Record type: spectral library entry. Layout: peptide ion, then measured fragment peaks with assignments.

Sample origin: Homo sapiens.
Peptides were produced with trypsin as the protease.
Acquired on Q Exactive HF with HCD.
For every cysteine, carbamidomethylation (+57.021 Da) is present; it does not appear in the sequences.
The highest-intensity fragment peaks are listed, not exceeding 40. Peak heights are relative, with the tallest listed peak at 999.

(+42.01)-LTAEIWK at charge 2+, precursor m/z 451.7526
70.066	44	?
72.045	47	?
72.081	51	?
74.061	32	imm. T
84.045	31	imm. E-H2O
84.081	85	imm. K-NH3
86.097	359	imm. L/I
102.055	31	imm. E
110.072	24	?
110.097	27	?
116.071	35	?
120.081	48	?
128.107	999	a1
129.102	72	y1-H2O
129.112	32	a1 M+1
130.066	24	?
130.087	64	y1-NH3
145.097	28	int. TA-CO
147.113	104	y1
159.092	172	imm. W
173.092	59	int. TA
183.149	37	?
201.087	49	int. AE
211.144	45	?
229.155	73	a2
239.139	69	b2-H2O
257.149	35	b2
300.170	24	int. IW
302.134	106	int. TAE
310.175	27	b3-H2O
314.172	42	int. AEI
315.181	23	y2-H2O
316.163	28	y2-NH3
333.192	256	y2
415.217	29	int. TAEI
446.278	48	y3
457.230	33	b4
575.316	31	y4
646.357	62	y5
747.405	38	y6
Confidence in the match: good, 90%